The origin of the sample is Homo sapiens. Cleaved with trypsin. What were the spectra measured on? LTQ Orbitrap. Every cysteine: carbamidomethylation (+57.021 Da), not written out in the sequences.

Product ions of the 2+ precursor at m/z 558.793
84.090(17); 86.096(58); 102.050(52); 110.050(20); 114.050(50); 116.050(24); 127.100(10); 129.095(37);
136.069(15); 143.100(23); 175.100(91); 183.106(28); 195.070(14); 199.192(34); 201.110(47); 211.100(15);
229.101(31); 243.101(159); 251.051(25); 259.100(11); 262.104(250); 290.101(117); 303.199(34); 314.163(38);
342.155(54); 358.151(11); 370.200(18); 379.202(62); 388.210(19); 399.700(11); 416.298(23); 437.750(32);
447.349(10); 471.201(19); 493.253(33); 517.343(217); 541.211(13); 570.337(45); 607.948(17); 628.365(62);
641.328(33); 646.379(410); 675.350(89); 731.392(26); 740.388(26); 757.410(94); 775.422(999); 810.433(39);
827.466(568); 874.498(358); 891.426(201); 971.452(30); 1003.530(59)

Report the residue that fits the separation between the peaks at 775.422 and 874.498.
The difference is 99.076, which corresponds to valine (V), residue mass 99.068.

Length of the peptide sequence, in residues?
Length: 9 residues.

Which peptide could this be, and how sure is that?
[Acetyl]-AEVEETLKR - 0.99

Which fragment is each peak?
y3 at 416.298 | y4 at 517.343 | y5 at 646.379 | y6 at 775.422 | y6++ at 388.210 | y7 at 874.498 | y7++ at 437.750 | y8 at 1003.530 | b2 at 243.101 | b4 at 471.201 | y5-H2O at 628.365 | y6-H2O at 757.410 | a3 at 314.163 | imm L/I at 86.096

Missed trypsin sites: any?
The peptide has 1, after K8.